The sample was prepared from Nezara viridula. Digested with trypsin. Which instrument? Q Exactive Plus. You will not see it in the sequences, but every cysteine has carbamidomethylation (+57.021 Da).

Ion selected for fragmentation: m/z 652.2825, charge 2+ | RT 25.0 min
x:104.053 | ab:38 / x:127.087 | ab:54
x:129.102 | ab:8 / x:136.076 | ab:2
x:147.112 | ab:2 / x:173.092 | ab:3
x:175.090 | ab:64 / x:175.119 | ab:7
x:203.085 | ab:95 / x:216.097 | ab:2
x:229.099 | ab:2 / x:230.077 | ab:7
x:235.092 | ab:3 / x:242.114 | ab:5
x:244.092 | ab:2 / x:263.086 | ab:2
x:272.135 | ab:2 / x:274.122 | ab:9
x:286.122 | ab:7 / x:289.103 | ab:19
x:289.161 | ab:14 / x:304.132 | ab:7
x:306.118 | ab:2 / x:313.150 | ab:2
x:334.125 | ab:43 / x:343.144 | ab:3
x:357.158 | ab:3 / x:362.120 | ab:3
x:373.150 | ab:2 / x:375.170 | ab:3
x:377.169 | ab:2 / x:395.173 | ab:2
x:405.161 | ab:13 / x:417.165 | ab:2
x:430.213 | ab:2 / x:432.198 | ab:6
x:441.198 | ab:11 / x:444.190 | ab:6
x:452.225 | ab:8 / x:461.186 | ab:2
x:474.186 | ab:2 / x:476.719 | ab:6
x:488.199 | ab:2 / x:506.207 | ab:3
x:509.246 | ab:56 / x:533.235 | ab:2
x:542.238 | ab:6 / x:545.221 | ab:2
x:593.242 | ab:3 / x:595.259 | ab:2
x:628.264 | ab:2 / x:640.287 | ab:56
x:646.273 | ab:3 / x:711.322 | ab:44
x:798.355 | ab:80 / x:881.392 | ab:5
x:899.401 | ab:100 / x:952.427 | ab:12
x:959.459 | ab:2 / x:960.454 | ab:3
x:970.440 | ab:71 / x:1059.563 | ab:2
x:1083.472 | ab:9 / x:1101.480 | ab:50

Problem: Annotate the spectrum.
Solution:
- 104.053: imm(M)
- 136.076: imm(Y)
- 173.092: internal AT
- 175.090: a2
- 175.119: y1
- 203.085: b2
- 235.092: internal MM-CO
- 263.086: internal MM
- 272.135: y3-NH3
- 286.122: internal MAT-H2O
- 289.161: y3
- 304.132: internal MAT
- 334.125: b3
- 377.169: a4
- 405.161: b4
- 441.198: y9-H2O^2
- 452.225: y4
- 476.719: y10-H2O^2
- 488.199: b5-H2O
- 506.207: b5
- 509.246: y5
- 542.238: y11-H2O^2
- 593.242: b6
- 640.287: y6
- 646.273: b7-H2O
- 711.322: y7
- 798.355: y8
- 881.392: y9-H2O
- 899.401: y9
- 952.427: y10-H2O
- 970.440: y10
- 1083.472: y11-H2O
- 1101.480: y11

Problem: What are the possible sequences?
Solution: AMMATSAMGYGGR
Estimated confidence: 0.99
Runners-up: -

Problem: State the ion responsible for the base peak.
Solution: You are looking at y9 at m/z 899.401, which corresponds to the last 9 residues (TSAMGYGGR), charge 1+.

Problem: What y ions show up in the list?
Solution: y1, y3, y4, y5, y6, y7, y8, y9, y10 and y11.